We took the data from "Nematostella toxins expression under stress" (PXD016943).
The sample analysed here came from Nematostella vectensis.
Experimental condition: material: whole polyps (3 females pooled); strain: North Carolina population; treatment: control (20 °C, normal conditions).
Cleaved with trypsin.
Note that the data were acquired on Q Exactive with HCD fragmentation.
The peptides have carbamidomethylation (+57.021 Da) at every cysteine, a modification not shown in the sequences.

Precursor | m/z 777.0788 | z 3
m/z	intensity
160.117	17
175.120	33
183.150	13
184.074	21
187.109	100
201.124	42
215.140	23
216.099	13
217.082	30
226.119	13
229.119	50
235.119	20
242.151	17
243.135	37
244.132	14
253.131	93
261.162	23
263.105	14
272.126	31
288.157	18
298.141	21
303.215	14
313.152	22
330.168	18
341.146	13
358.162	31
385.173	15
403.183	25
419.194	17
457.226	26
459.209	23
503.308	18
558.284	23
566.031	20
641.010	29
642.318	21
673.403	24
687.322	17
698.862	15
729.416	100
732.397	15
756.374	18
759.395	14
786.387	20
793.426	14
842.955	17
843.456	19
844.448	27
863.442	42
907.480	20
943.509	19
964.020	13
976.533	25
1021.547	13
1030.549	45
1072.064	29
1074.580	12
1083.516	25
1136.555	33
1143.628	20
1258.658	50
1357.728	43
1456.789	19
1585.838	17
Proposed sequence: SVTDIEVEVVDISVDPELKDK
Match probability: 0.99
Modified residues: none | Chemical formula: C101H169N23O39 | Monoisotopic mass: 2328.1948 Da | Error: +8.5 ppm | Share of listed intensity explained: 42% | Cleavages seen: 14 of 20 | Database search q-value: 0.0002 | Taxon: Nematostella vectensis | Observed mass: 2328.215 Da | Residues whose order the peaks leave open: S1-V2, P16-K21
Identified fragments:
ion	m/z
b2	187.109
y2-H2O	244.132
b3	288.157
int. TDI	330.168
int. DIE	358.162
b4-H2O	385.173
b4	403.183
int. TDIE	459.209
y6	729.416
y14++	793.426
y15++	842.955
y15++ 13C	843.456
y7	844.448
y16++	907.480
y8	943.509
y17++	964.020
y18++	1021.547
y9	1030.549
y19++	1072.064
y10	1143.628
y11	1258.658
y12	1357.728
y13	1456.789
y14	1585.838